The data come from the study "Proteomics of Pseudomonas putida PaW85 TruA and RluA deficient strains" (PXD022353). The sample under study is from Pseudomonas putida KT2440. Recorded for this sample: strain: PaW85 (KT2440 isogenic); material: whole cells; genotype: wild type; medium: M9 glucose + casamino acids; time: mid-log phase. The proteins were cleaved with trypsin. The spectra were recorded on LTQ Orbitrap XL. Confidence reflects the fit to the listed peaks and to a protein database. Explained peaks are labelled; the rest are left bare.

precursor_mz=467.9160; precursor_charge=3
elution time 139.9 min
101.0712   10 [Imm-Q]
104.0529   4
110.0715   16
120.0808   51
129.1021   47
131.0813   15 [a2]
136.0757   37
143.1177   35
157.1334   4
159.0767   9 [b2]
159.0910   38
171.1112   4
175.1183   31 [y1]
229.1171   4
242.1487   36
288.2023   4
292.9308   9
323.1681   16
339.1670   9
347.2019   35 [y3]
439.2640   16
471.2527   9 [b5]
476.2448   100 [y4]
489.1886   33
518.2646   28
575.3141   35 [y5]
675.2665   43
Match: SALQALDQVEATR
Assignment confidence: firm
PTMs: none | Elemental formula: C58H100N18O22 | Precursor error: +0.2 ppm | Matched intensity: 36% | Bonds covered: 6 of 12 | Order not shown by the fragments: S1-A2, L3-A5, L6-Q8, A11-T12